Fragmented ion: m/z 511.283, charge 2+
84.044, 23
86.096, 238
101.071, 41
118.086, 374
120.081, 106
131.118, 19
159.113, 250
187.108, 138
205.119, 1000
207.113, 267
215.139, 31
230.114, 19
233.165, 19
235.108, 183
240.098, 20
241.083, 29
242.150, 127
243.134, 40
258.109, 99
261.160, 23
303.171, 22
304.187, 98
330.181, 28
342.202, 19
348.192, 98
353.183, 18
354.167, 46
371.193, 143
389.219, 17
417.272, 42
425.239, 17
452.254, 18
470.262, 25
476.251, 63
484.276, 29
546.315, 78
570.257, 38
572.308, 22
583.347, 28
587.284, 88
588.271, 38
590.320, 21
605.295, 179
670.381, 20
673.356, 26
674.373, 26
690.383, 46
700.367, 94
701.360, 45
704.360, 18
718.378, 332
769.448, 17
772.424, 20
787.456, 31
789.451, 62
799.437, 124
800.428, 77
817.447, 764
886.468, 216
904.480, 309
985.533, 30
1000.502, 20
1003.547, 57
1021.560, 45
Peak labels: 118.09 y(1), 205.12 y(2), 304.19 y(3), 417.27 y(4), 546.32 y(5), 674.37 y(6), 787.46 y(7), 235.11 b(2), 348.19 b(3), 476.25 b(4), 605.30 b(5), 718.38 b(6), 817.45 b(7), 904.48 b(8), 187.11 y(2)-H2O, 769.45 y(7)-H2O, 330.18 b(3)-H2O, 587.28 b(5)-H2O, 588.27 b(5)-NH3, 700.37 b(6)-H2O, 799.44 b(7)-H2O, 800.43 b(7)-NH3, 886.47 b(8)-H2O, 207.11 a(2), 690.38 a(6), 789.45 a(7), 1021.56 precursor, 215.14 int EL-CO, 230.11 int QE-CO, 233.17 int FL-CO, 240.10 int QE-H2O, 242.15 int LQ, 243.13 int EL, 258.11 int QE, 261.16 int FL, 342.20 int ELV, 353.18 int LQE-H2O, 371.19 int LQE, 389.22 int FLQ, 470.26 int QELV, 484.28 int LQEL, 84.04 imm E-H2O, 86.10 imm L/I, 101.07 imm Q, 120.08 imm F
Candidates, best first:
* SFLQELVSV: 0.99
PTMs: none | Monoisotopic mass: 1020.5492 Da | Protein's organism: Homo sapiens | Neutral mass: 1020.551 Da | Residues the ladder does not order: S1-F2

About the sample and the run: Sample from Homo sapiens. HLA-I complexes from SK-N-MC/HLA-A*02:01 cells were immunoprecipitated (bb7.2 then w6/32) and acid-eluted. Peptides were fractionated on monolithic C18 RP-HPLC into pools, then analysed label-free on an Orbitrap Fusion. Sample conditions: run type: fraction series; strain: SK-N-MC expressing HLA-A*02:01; material: cells; health: Ewing sarcoma; treatment: untreated; extract: HLA class I peptides (bb7.2 immunoprecipitation); fraction: 6. Sample preparation did not include digestion with a protease. Data acquired on Orbitrap Fusion.